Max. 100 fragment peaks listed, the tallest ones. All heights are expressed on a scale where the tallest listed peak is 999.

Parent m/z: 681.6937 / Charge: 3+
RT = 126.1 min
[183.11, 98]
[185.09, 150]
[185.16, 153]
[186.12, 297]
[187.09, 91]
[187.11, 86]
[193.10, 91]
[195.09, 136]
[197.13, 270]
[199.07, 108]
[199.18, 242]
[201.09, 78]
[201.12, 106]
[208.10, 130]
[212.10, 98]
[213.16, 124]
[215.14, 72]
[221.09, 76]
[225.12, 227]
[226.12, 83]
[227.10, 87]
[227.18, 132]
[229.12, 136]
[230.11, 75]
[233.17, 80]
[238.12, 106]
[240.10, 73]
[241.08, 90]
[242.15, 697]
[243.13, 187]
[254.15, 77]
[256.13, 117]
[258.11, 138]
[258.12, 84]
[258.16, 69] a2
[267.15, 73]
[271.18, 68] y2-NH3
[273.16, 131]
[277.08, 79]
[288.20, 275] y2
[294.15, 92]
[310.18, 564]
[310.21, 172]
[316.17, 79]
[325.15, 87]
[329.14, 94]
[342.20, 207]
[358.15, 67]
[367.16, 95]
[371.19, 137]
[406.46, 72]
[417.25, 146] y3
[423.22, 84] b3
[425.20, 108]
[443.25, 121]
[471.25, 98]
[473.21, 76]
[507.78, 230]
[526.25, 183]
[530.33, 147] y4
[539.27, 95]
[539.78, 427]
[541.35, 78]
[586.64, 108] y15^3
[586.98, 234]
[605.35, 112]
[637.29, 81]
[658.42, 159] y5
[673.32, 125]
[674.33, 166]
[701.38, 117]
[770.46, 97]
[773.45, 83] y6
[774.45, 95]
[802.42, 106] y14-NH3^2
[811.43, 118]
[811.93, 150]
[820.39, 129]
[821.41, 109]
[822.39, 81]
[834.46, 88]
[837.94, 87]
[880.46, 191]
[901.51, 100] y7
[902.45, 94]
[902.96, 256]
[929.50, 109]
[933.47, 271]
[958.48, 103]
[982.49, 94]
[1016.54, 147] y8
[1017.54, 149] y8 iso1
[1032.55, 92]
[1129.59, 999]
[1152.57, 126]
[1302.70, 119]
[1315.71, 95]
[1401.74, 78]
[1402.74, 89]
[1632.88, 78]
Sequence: VWHGYVTAIDQDKIELR
P(correct): 90%
Calculated mass: 2042.0585 Da; Matched intensity: 11%; Backbone bonds with an ion: 9 of 16; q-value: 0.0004; From protein: Uncharacterized protein (CT1445, Q8KCH6); Organism: Chlorobaculum tepidum
Probably co-isolated: LQEATTSGKPVLFFTDYK (3+, m/z 682.36): b2 242.15, y2 310.18, b3 371.19, y3 425.20, y4 526.25, y5 673.32, y6 820.39, y7 933.47, y8 1032.55, y9 1129.59, y12 1401.74

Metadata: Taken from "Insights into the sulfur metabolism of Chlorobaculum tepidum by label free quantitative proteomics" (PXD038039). The sample comes from Chlorobaculum tepidum TLS. Recorded for this sample: material: whole cell lysate; time: 40 hours post incubation. Digestion protease: trypsin. Peptide fragmentation: HCD.